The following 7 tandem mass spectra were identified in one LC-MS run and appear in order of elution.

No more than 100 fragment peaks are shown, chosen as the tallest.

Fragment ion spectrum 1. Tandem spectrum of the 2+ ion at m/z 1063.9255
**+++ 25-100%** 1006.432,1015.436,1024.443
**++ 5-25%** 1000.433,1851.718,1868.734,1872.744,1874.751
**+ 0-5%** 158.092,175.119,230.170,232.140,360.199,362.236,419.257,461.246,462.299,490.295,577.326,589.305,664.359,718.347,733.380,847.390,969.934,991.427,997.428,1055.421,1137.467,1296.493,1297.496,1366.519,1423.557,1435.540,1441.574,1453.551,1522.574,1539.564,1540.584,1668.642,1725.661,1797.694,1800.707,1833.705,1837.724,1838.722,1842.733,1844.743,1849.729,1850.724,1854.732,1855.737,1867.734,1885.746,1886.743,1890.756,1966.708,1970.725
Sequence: [TMTpro]-GGASSS[Phospho]C[Carbamidomethyl]C[Carbamidomethyl]EEEQTQGR
Match probability: 85%
Other possibilities: something else [15%]
Mass error: -0.1 ppm
Species: Homo sapiens
Annotated peaks:
| m/z | ion |
|---|---|
| 175.119 | y1+ |
| 232.140 | y2+ |
| 360.199 | y3+ |
| 461.246 | y4+ |
| 589.305 | y5+ |
| 718.347 | y6+ |
| 847.390 | y7+ |
| 1296.493 | y10+ |
| 362.236 | b1+ |
| 419.257 | b2+ |
| 490.295 | b3+ |
| 577.326 | b4+ |
| 664.359 | b5+ |
| 158.092 | y1-NH3+ |
| 733.380 | b6-H3PO4+ |
| 462.299 | a3+ |
| 1055.421 | p-NH3++ |

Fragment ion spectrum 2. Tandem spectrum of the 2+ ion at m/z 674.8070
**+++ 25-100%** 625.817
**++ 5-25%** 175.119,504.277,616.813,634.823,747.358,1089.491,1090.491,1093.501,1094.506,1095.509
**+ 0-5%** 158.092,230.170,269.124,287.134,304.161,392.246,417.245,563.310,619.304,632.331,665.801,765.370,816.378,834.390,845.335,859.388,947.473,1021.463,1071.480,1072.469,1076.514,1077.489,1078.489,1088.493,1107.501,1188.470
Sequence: [TMTpro]-SGNS[Phospho]DSIER
Match probability: 99%
Mass error: +0.2 ppm
Species: Homo sapiens
Annotated peaks:
| m/z | ion |
|---|---|
| 175.119 | y1+ |
| 304.161 | y2+ |
| 417.245 | y3+ |
| 504.277 | y4+ |
| 619.304 | y5+ |
| 392.246 | b1+ |
| 563.310 | b3+ |
| 845.335 | b5+ |
| 158.092 | y1-NH3+ |
| 287.134 | y2-NH3+ |
| 859.388 | y8-H3PO4+ |
| 632.331 | b4-H3PO4+ |
| 747.358 | b5-H3PO4+ |
| 834.390 | b6-H3PO4+ |
| 947.473 | b7-H3PO4+ |
| 1076.514 | b8-H3PO4+ |
| 625.817 | p-H3PO4++ |
| 665.801 | p-H2O++ |

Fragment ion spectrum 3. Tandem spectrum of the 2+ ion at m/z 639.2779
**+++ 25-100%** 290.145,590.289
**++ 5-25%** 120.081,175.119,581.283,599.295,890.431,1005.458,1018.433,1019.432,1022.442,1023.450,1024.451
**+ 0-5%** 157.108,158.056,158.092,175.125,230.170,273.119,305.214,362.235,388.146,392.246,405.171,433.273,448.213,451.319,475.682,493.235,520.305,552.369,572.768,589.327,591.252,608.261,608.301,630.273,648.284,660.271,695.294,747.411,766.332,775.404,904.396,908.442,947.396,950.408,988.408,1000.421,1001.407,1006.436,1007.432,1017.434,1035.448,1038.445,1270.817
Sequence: [TMTpro]-SQS[Phospho]WDDR
Match probability: 99%
Mass error: +0.2 ppm
Species: Homo sapiens
Annotated peaks:
| m/z | ion |
|---|---|
| 175.119 | y1+ |
| 290.145 | y2+ |
| 405.171 | y3+ |
| 591.252 | y4+ |
| 392.246 | b1+ |
| 520.305 | b2+ |
| 988.408 | b5+ |
| 157.108 | y1-H2O+ |
| 158.092 | y1-NH3+ |
| 273.119 | y2-NH3+ |
| 388.146 | y3-NH3+ |
| 660.271 | y5-H3PO4+ |
| 589.327 | b3-H3PO4+ |
| 775.404 | b4-H3PO4+ |
| 890.431 | b5-H3PO4+ |
| 1005.458 | b6-H3PO4+ |
| 590.289 | p-H3PO4++ |
| 630.273 | p-H2O++ |
| 305.214 | intact tag |

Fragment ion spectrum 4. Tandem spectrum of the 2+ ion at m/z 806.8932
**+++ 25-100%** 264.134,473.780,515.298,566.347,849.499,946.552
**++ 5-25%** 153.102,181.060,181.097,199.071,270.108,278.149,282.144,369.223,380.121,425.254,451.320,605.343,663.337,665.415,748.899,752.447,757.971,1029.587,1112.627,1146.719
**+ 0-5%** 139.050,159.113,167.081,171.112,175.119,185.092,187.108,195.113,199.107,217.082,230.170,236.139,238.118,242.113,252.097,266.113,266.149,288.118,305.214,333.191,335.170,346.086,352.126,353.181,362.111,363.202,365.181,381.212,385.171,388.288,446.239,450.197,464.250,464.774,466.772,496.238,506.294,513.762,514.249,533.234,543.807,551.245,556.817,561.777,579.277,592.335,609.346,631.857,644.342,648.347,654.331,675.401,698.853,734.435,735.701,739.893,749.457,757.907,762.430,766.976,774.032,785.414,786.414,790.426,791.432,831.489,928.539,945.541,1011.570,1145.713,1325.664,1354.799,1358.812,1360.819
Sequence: [Acetyl]-SSAPTT[Phospho]PPSVDK[TMTpro]
Match probability: 95%
Mass error: +0.0 ppm
Species: Homo sapiens
Annotated peaks:
| m/z | ion |
|---|---|
| 451.320 | y1+ |
| 566.347 | y2+ |
| 665.415 | y3+ |
| 752.447 | y4+ |
| 849.499 | y5+ |
| 946.552 | y6+ |
| 473.780 | y6++ |
| 1325.664 | y9+ |
| 663.337 | y9++ |
| 698.853 | y10++ |
| 217.082 | b2+ |
| 288.118 | b3+ |
| 385.171 | b4+ |
| 734.435 | y4-H2O+ |
| 831.489 | y5-H2O+ |
| 928.539 | y6-H2O+ |
| 464.774 | y6-H2O++ |
| 1029.587 | y7-H3PO4+ |
| 515.298 | y7-H3PO4++ |
| 654.331 | y9-H2O++ |
| 199.071 | b2-H2O+ |
| 270.108 | b3-H2O+ |
| 757.907 | p-H3PO4++ |
| 159.113 | internal-SV-CO |
| 167.081 | internal-PS-H2O |
| 171.112 | internal-PT-CO |
| 181.097 | internal-PT-H2O |
| 185.092 | internal-PS |
| 187.108 | internal-SV |
| 195.113 | internal-PP |
| 199.107 | internal-PT |
| 264.134 | internal-PPS-H2O |
| 282.144 | internal-PPS |
| 362.111 | internal-PTT[Phospho]-H2O |
| 380.121 | internal-PTT[Phospho] |
| 381.212 | internal-PPSV |
| 496.238 | internal-PPSVD |
| 305.214 | intact tag |

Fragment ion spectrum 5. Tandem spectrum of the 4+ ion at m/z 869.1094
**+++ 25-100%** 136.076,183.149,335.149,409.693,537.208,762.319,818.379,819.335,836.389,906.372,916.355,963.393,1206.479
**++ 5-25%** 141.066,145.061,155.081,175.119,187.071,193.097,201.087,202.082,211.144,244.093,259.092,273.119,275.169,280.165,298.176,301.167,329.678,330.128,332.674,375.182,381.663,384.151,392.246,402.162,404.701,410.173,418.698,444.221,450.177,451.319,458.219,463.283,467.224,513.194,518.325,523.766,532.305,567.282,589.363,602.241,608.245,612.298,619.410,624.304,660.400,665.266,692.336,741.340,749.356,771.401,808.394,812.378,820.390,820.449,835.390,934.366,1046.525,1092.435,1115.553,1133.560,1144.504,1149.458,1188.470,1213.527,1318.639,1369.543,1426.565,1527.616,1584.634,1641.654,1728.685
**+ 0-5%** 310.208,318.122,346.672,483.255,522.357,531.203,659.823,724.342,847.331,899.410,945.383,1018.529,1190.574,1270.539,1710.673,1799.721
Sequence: [TMTpro]-SAS[Phospho]C[Carbamidomethyl]GSPLSGGAEEASGGTGYGGEGSGPGASDC[Carbamidomethyl]R
Match probability: 98%
Mass error: -0.6 ppm
Species: Homo sapiens
Annotated peaks:
| m/z | ion |
|---|---|
| 175.119 | y1+ |
| 335.149 | y2+ |
| 450.177 | y3+ |
| 537.208 | y4+ |
| 608.245 | y5+ |
| 665.266 | y6+ |
| 762.319 | y7+ |
| 381.663 | y7++ |
| 819.335 | y8+ |
| 410.173 | y8++ |
| 906.372 | y9+ |
| 963.393 | y10+ |
| 1092.435 | y11+ |
| 1149.458 | y12+ |
| 1206.479 | y13+ |
| 1369.543 | y14+ |
| 1426.565 | y15+ |
| 1527.616 | y16+ |
| 1584.634 | y17+ |
| 1641.654 | y18+ |
| 1728.685 | y19+ |
| 1799.721 | y20+ |
| 1270.539 | y28++ |
| 392.246 | b1+ |
| 463.283 | b2+ |
| 847.331 | b5+ |
| 934.366 | b6+ |
| 1144.504 | b8+ |
| 318.122 | y2-NH3+ |
| 945.383 | y10-H2O+ |
| 1188.470 | y13-H2O+ |
| 1710.673 | y19-H2O+ |
| 532.305 | b3-H3PO4+ |
| 692.336 | b4-H3PO4+ |
| 749.356 | b5-H3PO4+ |
| 836.389 | b6-H3PO4+ |
| 916.355 | b6-H2O+ |
| 1046.525 | b8-H3PO4+ |
| 1133.560 | b9-H3PO4+ |
| 1213.527 | b9-H2O+ |
| 1190.574 | b10-H3PO4+ |
| 1318.639 | b12-H3PO4+ |
| 145.061 | internal-GS |
| 155.081 | internal-GP |
| 183.149 | internal-PL-CO |
| 187.071 | internal-GE |
| 201.087 | internal-AE |
| 202.082 | internal-SGG |
| 211.144 | internal-PL |
| 244.093 | internal-GGE |
| 259.092 | internal-EE |
| 273.119 | internal-SGGA |
| 280.165 | internal-SPL-H2O |
| 298.176 | internal-SPL |
| 330.128 | internal-AEE |
| 483.255 | internal-PLSGGA |
| 136.076 | imm Y |

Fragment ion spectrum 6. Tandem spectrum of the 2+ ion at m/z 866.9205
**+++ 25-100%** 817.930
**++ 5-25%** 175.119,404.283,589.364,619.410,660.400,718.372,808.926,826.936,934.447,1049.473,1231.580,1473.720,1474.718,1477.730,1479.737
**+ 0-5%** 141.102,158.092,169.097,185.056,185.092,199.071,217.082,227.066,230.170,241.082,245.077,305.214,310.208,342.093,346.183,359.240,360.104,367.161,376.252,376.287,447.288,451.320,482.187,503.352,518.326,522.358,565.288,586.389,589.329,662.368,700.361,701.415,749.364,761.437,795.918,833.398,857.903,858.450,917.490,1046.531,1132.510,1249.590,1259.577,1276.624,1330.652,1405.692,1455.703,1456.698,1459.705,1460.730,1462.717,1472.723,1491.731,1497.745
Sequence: [TMTpro]-VVT[Phospho]DTDETELAR
Match probability: 99%
Mass error: +0.7 ppm
Species: Homo sapiens
Annotated peaks:
| m/z | ion |
|---|---|
| 175.119 | y1+ |
| 359.240 | y3+ |
| 589.329 | y5+ |
| 718.372 | y6+ |
| 833.398 | y7+ |
| 934.447 | y8+ |
| 1049.473 | y9+ |
| 404.283 | b1+ |
| 503.352 | b2+ |
| 158.092 | y1-NH3+ |
| 700.361 | y6-H2O+ |
| 1132.510 | y10-H3PO4+ |
| 1231.580 | y11-H3PO4+ |
| 586.389 | b3-H3PO4+ |
| 701.415 | b4-H3PO4+ |
| 917.490 | b6-H3PO4+ |
| 1046.531 | b7-H3PO4+ |
| 1276.624 | b9-H3PO4+ |
| 1460.730 | b11-H3PO4+ |
| 376.287 | a1+ |
| 817.930 | p-H3PO4++ |
| 199.071 | internal-DT-H2O |
| 217.082 | internal-DT |
| 227.066 | internal-DE-H2O |
| 245.077 | internal-DE |
| 305.214 | intact tag |

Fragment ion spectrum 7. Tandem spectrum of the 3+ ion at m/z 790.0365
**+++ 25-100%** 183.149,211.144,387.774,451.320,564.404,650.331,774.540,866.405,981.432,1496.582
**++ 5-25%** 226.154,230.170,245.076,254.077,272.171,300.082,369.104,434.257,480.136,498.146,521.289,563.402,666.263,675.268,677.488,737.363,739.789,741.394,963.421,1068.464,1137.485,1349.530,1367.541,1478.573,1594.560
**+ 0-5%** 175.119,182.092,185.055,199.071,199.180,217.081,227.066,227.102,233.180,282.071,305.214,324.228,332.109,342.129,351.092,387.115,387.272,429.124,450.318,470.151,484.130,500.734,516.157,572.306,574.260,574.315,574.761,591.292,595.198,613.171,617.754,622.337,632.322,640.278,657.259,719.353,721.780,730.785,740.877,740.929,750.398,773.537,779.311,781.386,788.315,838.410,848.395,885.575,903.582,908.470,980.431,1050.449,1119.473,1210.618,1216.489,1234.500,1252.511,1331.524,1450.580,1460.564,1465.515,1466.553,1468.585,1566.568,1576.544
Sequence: [TMTpro]-ESESEDSS[Phospho]DDEPLIK[TMTpro]
Match probability: 95%
Mass error: +0.6 ppm
Species: Homo sapiens
Annotated peaks:
| m/z | ion |
|---|---|
| 451.320 | y1+ |
| 564.404 | y2+ |
| 677.488 | y3+ |
| 774.540 | y4+ |
| 387.774 | y4++ |
| 903.582 | y5+ |
| 434.257 | b1+ |
| 521.289 | b2+ |
| 650.331 | b3+ |
| 737.363 | b4+ |
| 866.405 | b5+ |
| 981.432 | b6+ |
| 1068.464 | b7+ |
| 1465.515 | b10+ |
| 1594.560 | b11+ |
| 885.575 | y5-H2O+ |
| 632.322 | b3-H2O+ |
| 719.353 | b4-H2O+ |
| 848.395 | b5-H2O+ |
| 963.421 | b6-H2O+ |
| 1050.449 | b7-H2O+ |
| 1137.485 | b8-H3PO4+ |
| 1252.511 | b9-H3PO4+ |
| 1367.541 | b10-H3PO4+ |
| 1496.582 | b11-H3PO4+ |
| 1576.544 | b11-H2O+ |
| 622.337 | a3+ |
| 838.410 | a5+ |
| 1566.568 | a11+ |
| 183.149 | internal-PL-CO |
| 199.071 | internal-SE-H2O |
| 211.144 | internal-PL |
| 217.081 | internal-SE |
| 227.066 | internal-ED-H2O |
| 227.102 | internal-EP |
| 245.076 | internal-ED |
| 324.228 | internal-PLI |
| 332.109 | internal-SED |
| 342.129 | internal-DEP |
| 305.214 | intact tag |

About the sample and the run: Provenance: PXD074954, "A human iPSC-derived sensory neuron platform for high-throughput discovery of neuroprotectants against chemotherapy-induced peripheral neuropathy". organism=Homo sapiens. The sample: run type: fraction series; extract: Fe-NTA phosphopeptide enrichment; fraction: 17. Digestion: trypsin. Fragment spectra were generated by HCD and measured on Orbitrap Ascend.